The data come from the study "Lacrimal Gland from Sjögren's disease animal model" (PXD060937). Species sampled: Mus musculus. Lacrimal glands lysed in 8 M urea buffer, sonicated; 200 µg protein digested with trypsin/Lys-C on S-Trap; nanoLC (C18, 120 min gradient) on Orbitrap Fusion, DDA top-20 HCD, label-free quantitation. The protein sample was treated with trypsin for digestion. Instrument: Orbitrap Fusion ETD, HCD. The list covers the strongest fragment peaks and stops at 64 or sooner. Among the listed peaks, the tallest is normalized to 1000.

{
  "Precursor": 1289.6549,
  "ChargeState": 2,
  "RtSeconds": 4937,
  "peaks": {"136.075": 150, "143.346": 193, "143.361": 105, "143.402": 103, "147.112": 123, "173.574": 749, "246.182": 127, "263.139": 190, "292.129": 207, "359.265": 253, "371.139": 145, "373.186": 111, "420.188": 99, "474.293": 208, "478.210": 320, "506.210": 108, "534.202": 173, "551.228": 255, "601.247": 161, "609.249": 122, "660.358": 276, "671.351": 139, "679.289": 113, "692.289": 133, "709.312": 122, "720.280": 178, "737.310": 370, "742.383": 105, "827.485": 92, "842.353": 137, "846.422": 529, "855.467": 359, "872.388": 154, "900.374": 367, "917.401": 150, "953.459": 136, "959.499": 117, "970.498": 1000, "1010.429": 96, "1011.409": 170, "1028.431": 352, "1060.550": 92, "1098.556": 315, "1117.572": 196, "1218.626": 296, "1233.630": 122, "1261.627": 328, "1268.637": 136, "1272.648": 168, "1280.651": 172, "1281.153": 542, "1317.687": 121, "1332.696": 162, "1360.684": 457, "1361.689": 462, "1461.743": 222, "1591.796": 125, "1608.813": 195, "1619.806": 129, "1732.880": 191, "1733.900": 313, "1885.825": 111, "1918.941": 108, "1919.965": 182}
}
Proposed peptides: {"RAEISNAIDQYVTGTIGEGEDLVK": "99%"}
Modified residues: none | Bonds covered: 16 of 23 | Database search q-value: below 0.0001 | From protein: Bifunctional purine biosynthesis protein ATIC (Atic, Q9CWJ9) | Position in protein: 484-507 | Organism: Mus musculus | Precursor neutral mass: 2577.295 Da
Matched peaks: 147.11 = y1, 246.18 = y2, 359.27 = y3, 474.29 = y4, 660.36 = y6, 846.42 = y8, 959.50 = y9, 1060.55 = y10, 1117.57 = y11, 1218.63 = y12, 1317.69 = y13, 1608.81 = y15, 671.35 = b6, 742.38 = b7, 855.47 = b8, 970.50 = b9, 1098.56 = b10, 1261.63 = b11, 1360.68 = b12, 1461.74 = b13, 1619.81 = b15, 1732.88 = b16, 1918.94 = b18, 1591.80 = y15-NH3, 953.46 = b9-NH3, 1233.63 = a11, 1332.70 = a12, 1280.65 = precursor-H2O^2+, 1281.15 = precursor-NH3^2+, 263.14 = int. YV, 292.13 = int. QY, 136.08 = imm Y, 1361.69 = b12 isotope